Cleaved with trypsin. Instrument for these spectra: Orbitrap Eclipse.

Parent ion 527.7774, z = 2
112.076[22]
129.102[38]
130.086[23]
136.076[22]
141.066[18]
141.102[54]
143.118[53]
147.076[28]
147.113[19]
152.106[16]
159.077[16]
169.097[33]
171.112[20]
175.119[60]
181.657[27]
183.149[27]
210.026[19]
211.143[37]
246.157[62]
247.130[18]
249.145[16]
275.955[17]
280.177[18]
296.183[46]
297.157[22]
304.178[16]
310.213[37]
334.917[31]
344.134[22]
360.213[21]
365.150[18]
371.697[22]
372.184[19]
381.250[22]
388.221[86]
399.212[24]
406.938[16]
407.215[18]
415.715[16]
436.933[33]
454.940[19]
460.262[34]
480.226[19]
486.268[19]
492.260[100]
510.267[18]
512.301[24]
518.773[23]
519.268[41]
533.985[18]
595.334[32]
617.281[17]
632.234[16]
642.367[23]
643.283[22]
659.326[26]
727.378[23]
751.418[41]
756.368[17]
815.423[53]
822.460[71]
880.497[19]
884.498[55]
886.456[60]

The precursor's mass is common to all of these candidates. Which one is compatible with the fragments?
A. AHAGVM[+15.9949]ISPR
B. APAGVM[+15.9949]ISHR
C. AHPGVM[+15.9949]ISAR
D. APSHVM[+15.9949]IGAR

The answer is B.

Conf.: 99%
Identified fragments:
141.102	a2
169.097	b2
175.119	y1
297.157	b4
399.212	y3
460.262	y9-64^2
492.260	y9^2
512.301	y4
518.773	p-18^2
519.268	p-17^2
595.334	y5-64
659.326	y5
815.423	y7
822.460	y8-64
886.456	y8